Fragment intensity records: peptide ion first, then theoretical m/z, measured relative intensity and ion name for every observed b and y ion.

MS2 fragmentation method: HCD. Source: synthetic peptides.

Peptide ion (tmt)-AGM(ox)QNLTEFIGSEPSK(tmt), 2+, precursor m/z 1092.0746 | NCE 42
m/z = 301.207, height = 20, assignment = b1
m/z = 358.229, height = 25, assignment = b2
m/z = 376.276, height = 39, assignment = y1
m/z = 463.308, height = 11, assignment = y2
m/z = 505.264, height = 4, assignment = b3
m/z = 560.361, height = 100, assignment = y3
m/z = 633.323, height = 3, assignment = b4
m/z = 689.403, height = 8, assignment = y4
m/z = 747.366, height = 7, assignment = b5
m/z = 776.435, height = 6, assignment = y5
m/z = 833.457, height = 28, assignment = y6
m/z = 860.450, height = 2, assignment = b6
m/z = 946.541, height = 7, assignment = y7
m/z = 1090.540, height = 2, assignment = b8
m/z = 1093.609, height = 5, assignment = y8
m/z = 1222.652, height = 3, assignment = y9
m/z = 1323.699, height = 1, assignment = y10

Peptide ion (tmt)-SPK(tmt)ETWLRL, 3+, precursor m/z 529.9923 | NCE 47
m/z = 132.102, height = 9, assignment = y1
m/z = 288.203, height = 35, assignment = y2
m/z = 317.202, height = 94, assignment = b1
m/z = 386.260, height = 63, assignment = b3++
m/z = 401.287, height = 11, assignment = y3
m/z = 450.781, height = 91, assignment = b4++
m/z = 501.305, height = 100, assignment = b5++
m/z = 587.366, height = 11, assignment = y4
m/z = 594.345, height = 21, assignment = b6++
m/z = 636.387, height = 16, assignment = y8++
m/z = 650.887, height = 13, assignment = b7++
m/z = 688.414, height = 20, assignment = y5
m/z = 817.457, height = 10, assignment = y6

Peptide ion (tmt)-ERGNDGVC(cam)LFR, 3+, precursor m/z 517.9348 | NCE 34
m/z = 175.119, height = 38, assignment = y1
m/z = 258.161, height = 7, assignment = b2++
m/z = 286.671, height = 2, assignment = b3++
m/z = 298.155, height = 5, assignment = y4++
m/z = 322.187, height = 9, assignment = y2
m/z = 343.693, height = 5, assignment = b4++
m/z = 347.689, height = 1, assignment = y5++
m/z = 359.213, height = 5, assignment = b1
m/z = 401.206, height = 100, assignment = b5++
m/z = 429.717, height = 9, assignment = b6++
m/z = 435.271, height = 9, assignment = y3
m/z = 479.251, height = 20, assignment = b7++
m/z = 559.267, height = 41, assignment = b8++
m/z = 595.302, height = 28, assignment = y4
m/z = 597.296, height = 4, assignment = y10++
m/z = 615.809, height = 19, assignment = b9++
m/z = 689.343, height = 7, assignment = b10++
m/z = 694.370, height = 4, assignment = y5
m/z = 751.392, height = 27, assignment = y6
m/z = 866.419, height = 2, assignment = y7
m/z = 1037.483, height = 1, assignment = y9